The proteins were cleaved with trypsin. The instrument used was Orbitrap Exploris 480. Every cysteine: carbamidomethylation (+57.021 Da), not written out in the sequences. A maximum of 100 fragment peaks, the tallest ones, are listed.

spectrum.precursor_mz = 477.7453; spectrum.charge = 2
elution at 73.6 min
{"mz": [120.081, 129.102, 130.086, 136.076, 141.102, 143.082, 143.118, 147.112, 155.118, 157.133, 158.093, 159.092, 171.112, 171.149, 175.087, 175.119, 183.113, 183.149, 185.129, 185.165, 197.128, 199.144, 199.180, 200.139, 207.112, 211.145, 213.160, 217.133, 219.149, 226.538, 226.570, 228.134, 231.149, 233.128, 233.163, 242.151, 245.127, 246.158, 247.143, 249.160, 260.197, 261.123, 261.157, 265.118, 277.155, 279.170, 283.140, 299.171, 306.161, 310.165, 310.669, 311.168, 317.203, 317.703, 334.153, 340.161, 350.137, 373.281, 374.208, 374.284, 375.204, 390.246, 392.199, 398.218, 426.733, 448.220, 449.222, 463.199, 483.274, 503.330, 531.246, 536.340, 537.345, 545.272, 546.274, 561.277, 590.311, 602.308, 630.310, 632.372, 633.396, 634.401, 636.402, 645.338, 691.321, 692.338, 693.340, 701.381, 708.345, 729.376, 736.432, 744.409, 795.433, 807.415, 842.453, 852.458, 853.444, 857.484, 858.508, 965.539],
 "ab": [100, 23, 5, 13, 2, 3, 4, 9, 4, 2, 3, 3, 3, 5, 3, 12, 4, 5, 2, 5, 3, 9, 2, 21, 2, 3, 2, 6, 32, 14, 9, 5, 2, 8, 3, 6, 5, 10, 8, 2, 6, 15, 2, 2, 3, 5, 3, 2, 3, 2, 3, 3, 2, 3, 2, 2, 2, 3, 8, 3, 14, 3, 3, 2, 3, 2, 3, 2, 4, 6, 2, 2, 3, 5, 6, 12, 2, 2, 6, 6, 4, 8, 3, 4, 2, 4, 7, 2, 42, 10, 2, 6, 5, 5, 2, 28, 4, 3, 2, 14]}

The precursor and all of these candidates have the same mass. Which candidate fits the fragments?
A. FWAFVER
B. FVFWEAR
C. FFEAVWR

The answer is B. Count of matched b and y ions: 4 for A, 6 for B and 2 for C.

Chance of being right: 99%
Peaks accounted for:
175.119: y1
246.158: y2
561.277: y4
708.345: y5
807.415: y6
247.143: b2
158.093: y1-NH3
691.321: b5-H2O
219.149: a2
463.199: FWE internal
120.081: Imm-F
159.092: Imm-W